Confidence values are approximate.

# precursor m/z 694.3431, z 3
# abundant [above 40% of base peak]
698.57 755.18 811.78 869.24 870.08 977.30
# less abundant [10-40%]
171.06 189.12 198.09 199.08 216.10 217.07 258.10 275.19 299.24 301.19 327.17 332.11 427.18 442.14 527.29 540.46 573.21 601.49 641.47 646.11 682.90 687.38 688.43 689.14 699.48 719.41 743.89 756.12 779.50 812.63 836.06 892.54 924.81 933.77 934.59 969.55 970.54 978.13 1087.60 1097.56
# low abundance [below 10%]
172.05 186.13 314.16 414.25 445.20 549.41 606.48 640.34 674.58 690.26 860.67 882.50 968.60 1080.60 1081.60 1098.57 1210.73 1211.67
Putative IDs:
1. GASEDLINALQSYSNKDQK - 99%
Chemical formula: C87H141N25O34 | Calculated mass: 2080.0073 Da | Bonds covered: 13 of 18 | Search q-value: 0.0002 | From protein: Pyruvate:ferredoxin oxidoreductase (Ccel_1164, B8I021) | Residues: 926-944 | Taxon: Ruminiclostridium cellulolyticum | Measured neutral mass: 2080.007 Da | Order not shown by the fragments: G1-A2, S14-D17, Q18-K19
Marked peaks: y15++ (869.24), y13++ (755.18), y12++ (698.57), y14++ (811.78), y17++ (977.30), y16++ (933.77), y8 (969.55), y2 (275.19), b3 (216.10), y11++ (641.47), y9 (1097.56), y8 isotope (970.54), y2-NH3 (258.10), y6 (719.41), b5-H2O or y7++ (442.14), b4-H2O (327.17), b9-H2O++ (427.18), b6 (573.21), b3-H2O (198.09), y9 isotope (1098.57), y7 (882.50), y9++ (549.41), y10 (1210.73), y9-NH3 (1080.60)

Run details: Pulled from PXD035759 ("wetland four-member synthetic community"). Conditions of this sample: organism: Ruminiclostridium cellulolyticum + Desulfovibrio vulgaris + Methanospirillum hungatei + Methanosaeta concilii; strain: H10 + Hildenborough + JF-1 + GP6; material: cells (quad-culture cell pellet); medium: modified VM medium with 10 g/L cellulose. The proteins underwent trypsin digestion. MS/MS on LTQ Orbitrap Elite, fragmentation by HCD. Fragments were measured at unit resolution, so match them within 0.5 m/z.